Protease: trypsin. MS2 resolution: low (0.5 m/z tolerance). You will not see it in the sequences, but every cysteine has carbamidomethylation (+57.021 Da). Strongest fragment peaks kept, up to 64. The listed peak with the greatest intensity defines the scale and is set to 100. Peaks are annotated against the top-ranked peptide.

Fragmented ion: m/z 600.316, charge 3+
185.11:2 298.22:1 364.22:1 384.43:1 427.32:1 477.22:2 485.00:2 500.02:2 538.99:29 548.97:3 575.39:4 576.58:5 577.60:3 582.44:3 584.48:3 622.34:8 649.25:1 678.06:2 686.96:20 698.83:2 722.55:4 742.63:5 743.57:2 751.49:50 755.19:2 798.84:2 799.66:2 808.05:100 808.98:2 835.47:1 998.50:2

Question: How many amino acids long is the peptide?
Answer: The peptide is 15 residues long.

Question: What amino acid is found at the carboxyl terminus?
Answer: The residue is lysine (K).

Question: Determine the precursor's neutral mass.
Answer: It comes to 1797.926 Da, via (m/z − 1.00728) × 3.

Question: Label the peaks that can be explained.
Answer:
y8++: 485.00
y9++: 548.97
y10++: 622.34
y11++: 686.96
y12++: 751.49
y13++: 808.05
y13+++: 538.99
y11-H2O++: 678.06

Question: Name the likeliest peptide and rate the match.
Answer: ALLEEFQSNHIEQLK
ID confidence: 99%

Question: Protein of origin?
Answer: Chorismate synthase (aroC, A6QH17), residues 361 to 375.

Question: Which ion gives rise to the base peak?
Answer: Ion: y13++. m/z: 808.05. Corresponds to the last 13 residues (LEEFQSNHIEQLK), charge 2+.